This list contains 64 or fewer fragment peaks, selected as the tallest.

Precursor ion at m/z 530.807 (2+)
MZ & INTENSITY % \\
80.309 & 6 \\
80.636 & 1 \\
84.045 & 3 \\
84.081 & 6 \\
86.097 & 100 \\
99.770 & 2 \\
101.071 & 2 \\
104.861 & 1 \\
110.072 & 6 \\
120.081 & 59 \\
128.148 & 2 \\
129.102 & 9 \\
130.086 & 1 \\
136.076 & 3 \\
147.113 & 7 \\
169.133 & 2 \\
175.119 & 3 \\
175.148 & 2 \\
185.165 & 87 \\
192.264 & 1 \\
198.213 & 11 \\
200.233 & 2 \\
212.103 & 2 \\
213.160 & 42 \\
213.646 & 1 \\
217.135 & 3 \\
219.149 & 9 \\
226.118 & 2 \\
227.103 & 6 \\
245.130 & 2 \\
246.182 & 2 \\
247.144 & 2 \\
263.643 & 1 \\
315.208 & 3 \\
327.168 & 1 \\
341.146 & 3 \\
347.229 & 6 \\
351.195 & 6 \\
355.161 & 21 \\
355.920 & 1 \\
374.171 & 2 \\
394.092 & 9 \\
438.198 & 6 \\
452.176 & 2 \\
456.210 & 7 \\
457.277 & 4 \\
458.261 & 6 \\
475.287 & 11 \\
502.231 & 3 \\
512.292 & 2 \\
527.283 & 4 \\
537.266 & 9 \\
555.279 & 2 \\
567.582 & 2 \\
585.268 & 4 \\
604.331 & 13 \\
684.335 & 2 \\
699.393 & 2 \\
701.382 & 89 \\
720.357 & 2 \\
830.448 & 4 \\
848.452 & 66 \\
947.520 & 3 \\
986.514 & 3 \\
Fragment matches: Imm-L/I (86.10); y6 (701.38); a2 (185.17); y7 (848.45); Imm-F (120.08); b2 (213.16); PEQ internal (355.16); y5 (604.33); y4 (475.29); VF-CO internal (219.15); y1-H2O (129.10); y1 (147.11); PEQT internal (456.21); y4-NH3 (458.26); y3 (347.23); Imm-K-NH3 (84.08); y6 2+ (351.20); PE internal (227.10); y7-H2O (830.45); b4 (457.28); FPEQ internal (502.23); FP-CO internal (217.14); Imm-E-H2O (84.05); y8 (947.52); VF internal (247.14); FPE internal (374.17); y2 (246.18); PEQTV internal (555.28); Imm-Q (101.07); FP internal (245.13); y1-NH3 (130.09)
Hits:
1) IVFPEQTVK | confident
Mods: none; Intensity explained: 85%; Cleavages seen: 8 of 8

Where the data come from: Source species: Schistosoma mansoni. Recorded for this sample: material: esophageal fragment; time: adult, 45 days after mouse infection. The protein sample was treated with trypsin for digestion.